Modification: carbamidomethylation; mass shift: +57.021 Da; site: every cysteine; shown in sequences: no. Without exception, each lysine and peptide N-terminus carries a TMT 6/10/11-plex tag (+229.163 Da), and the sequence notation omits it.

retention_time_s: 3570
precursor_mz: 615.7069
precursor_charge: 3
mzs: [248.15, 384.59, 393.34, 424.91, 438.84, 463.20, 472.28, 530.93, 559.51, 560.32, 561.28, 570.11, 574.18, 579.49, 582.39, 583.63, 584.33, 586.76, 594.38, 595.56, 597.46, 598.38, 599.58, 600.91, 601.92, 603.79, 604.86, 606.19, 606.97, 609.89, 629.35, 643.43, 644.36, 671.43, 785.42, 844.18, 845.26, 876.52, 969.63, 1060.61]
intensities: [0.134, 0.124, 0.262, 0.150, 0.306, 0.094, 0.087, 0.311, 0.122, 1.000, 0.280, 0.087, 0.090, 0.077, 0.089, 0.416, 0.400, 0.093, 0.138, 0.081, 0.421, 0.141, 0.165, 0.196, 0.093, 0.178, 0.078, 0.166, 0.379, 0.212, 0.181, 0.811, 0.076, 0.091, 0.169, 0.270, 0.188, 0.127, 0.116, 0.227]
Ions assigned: 463.20 is y2 +SK, 560.32 is y3 +P, 785.42 is y5 +PQ, 393.34 is y5^2+, 969.63 is y7 +PS, 876.52 is b4, 438.84 is b4^2+, 1060.61 is b6 +PS, 530.93 is b6^2+, 643.43 is b8^2+ +PQ, 559.51 is a1, 671.43 is b2-NH3 or y4-NH3, 609.89 is p-H2O^3+, 561.28 is y3 isotope
Rank 1: KTSTPSPQPSK
Reliability: high, 99%
Not ruled out: none
PTMs: only the fixed ones | Elemental formula: C73[13C]12H144N17[15N]3O24 | Calculated mass: 1844.0976 Da | Cleavages seen: 4 of 10 | Source protein: Structural maintenance of chromosomes protein 5 (SMC5, Q8IY18) | Protein's organism: Homo sapiens | Precursor neutral mass: 1844.099 Da | Order taken from the database: K1-T4, P5-S6, P7-Q8, S10-K11

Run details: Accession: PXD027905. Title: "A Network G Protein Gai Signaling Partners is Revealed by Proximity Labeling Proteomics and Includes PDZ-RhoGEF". Species of origin: Homo sapiens. Proteins were proteolysed with trypsin. Peptides were fragmented with CID and the spectra were recorded on Orbitrap Fusion. Fragment tolerance: 0.5 m/z.